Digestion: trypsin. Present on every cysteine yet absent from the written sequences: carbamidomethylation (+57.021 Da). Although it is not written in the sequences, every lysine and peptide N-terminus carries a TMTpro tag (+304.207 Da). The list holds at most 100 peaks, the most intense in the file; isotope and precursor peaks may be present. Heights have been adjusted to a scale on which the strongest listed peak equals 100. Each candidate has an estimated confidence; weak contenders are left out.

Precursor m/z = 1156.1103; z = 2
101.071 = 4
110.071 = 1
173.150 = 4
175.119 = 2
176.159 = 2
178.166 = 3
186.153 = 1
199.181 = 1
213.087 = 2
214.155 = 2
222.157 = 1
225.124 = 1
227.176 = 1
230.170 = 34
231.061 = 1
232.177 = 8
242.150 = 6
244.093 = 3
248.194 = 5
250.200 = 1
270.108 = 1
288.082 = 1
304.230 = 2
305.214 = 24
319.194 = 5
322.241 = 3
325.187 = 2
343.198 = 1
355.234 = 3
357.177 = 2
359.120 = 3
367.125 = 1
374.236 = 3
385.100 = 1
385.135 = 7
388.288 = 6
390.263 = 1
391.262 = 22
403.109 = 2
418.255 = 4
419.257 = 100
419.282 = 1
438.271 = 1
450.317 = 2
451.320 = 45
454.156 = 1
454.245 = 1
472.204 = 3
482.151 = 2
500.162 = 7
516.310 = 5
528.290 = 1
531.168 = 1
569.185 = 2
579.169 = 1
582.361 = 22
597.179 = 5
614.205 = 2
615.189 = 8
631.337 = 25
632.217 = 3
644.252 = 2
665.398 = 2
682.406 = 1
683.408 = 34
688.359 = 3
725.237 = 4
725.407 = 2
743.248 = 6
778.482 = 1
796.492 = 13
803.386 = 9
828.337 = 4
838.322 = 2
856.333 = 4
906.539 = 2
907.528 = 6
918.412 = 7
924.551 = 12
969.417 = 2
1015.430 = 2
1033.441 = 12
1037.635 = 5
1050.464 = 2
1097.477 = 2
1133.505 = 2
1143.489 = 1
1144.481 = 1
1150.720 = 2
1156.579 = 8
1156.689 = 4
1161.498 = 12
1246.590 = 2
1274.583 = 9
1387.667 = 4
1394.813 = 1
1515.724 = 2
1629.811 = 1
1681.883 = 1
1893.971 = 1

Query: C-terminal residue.
Lysine, i.e. K.

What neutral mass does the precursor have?
A neutral mass of 2310.206 Da follows from (m/z − 1.00728) × 2.

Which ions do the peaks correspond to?
y1 (451.32), y2 (582.36), y3 (683.41), y4 (796.49), y5 (924.55), y6 (1037.64), y7 (1150.72), b1 (419.26), b2 (516.31), b3 (631.34), b4 (688.36), b5 (803.39), b6 (918.41), b7 (1033.44), b8 (1161.50), b9 (1274.58), b10 (1387.67), b11 (1515.72), y3-H2O (665.40), y4-H2O (778.48), y5-H2O (906.54), y5-NH3 (907.53), b7-H2O (1015.43), b8-H2O (1143.49), b8-NH3 (1144.48), a1 (391.26), a8 (1133.51), a9 (1246.59), internal-LI-CO (199.18), internal-PD (213.09), internal-QL-CO (214.16), internal-LI (227.18), internal-DD (231.06), internal-QL (242.15), internal-DQ (244.09), internal-PDG (270.11), internal-DGD (288.08), internal-QIT-H2O (325.19), internal-QIT (343.20), internal-QLI (355.23), internal-DQL (357.18), internal-DDQ (359.12), internal-PDGD (385.14), internal-DGDD (403.11), internal-DDQL (472.20), internal-PDGDD (500.16), internal-PDGDDD (615.19), imm Q (101.07), whole tag (305.21)

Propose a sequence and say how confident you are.
  NPDGDDDQLIQITMK (near certain, 99%)

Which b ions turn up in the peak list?
b1, b2, b3, b4, b5, b6, b7, b8, b9, b10 and b11.

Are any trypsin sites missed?
None present.

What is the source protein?
Microsomal triglyceride transfer protein large subunit (MTTP, P55157), residues 71 to 85.